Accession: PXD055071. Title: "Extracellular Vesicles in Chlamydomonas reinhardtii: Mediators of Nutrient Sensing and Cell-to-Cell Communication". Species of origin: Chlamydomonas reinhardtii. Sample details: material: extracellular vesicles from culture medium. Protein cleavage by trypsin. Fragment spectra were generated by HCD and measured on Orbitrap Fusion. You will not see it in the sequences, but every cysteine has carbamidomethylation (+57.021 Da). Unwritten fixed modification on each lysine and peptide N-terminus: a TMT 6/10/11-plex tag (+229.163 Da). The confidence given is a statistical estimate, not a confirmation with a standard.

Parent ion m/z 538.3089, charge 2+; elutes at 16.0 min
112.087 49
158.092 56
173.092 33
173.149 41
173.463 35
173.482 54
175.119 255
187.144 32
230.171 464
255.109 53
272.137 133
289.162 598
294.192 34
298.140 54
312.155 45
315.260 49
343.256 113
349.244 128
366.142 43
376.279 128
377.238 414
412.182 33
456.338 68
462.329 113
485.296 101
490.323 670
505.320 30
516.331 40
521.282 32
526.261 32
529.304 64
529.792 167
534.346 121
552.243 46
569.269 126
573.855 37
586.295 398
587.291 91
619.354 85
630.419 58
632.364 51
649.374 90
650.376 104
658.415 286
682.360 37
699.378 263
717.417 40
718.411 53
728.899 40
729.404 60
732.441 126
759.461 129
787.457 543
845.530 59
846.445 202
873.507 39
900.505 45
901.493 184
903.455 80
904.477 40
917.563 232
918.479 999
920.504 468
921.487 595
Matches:
1. FLPAENR: 95%
Mods: only the fixed ones
Molecular formula: C46[13C]4H79N12[15N]O13
Calculated monoisotopic mass: 1074.6025 Da
Matched intensity: 53%
Bond coverage: 5 of 6
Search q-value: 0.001
From protein: FAS1 domain-containing protein (CHLRE_16g693950v5, A0A2K3CSC7)
Precursor neutral mass: 1074.603 Da
Fragment matches: 112.087 imm R-NH3, 158.092 y1-NH3, 175.119 y1, 230.171 tag ion, 272.137 y2-NH3, 289.162 y2, 298.140 internal PAE, 349.244 a1, 377.238 b1, 412.182 internal PAEN, 462.329 a2, 490.323 b2, 529.304 p-H2O²⁺, 529.792 p-NH3²⁺, 569.269 y5-NH3, 586.295 y5, 630.419 a4, 658.415 b4, 682.360 y6-NH3, 699.378 y6, 759.461 a5, 787.457 b5, 873.507 a6, 901.493 b6